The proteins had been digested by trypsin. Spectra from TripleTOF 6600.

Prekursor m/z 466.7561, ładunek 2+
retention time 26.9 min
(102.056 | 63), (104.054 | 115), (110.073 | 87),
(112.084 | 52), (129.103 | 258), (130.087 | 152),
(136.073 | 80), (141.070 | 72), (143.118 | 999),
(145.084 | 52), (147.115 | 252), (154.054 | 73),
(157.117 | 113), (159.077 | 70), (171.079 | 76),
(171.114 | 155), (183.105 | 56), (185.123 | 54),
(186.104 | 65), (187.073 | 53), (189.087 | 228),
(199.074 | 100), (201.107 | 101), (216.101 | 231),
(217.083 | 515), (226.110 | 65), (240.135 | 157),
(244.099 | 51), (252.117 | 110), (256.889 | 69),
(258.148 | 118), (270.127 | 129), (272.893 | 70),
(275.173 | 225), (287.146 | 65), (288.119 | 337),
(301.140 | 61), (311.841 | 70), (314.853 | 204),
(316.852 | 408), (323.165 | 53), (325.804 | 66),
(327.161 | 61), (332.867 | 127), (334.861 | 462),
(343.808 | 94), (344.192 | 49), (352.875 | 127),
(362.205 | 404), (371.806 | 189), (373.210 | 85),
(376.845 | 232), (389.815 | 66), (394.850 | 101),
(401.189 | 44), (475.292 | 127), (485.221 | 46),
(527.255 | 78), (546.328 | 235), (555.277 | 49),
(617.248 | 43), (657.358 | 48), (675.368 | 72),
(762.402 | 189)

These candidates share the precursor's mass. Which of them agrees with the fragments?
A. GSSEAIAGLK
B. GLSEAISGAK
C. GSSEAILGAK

GLSEAISGAK, option B. Matched b and y ions by option: 1 for A, 9 for B and 2 for C.

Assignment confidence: 99%
Matched peaks:
147.115  y1
275.173  y3
362.205  y4
475.292  y5
546.328  y6
675.368  y7
762.402  y8
171.114  b2
258.148  b3
129.103  y1-H2O
130.087  y1-NH3
344.192  y4-H2O
657.358  y7-H2O
240.135  b3-H2O
143.118  a2
216.101  internal SGA
288.119  internal SEA
102.056  imm. E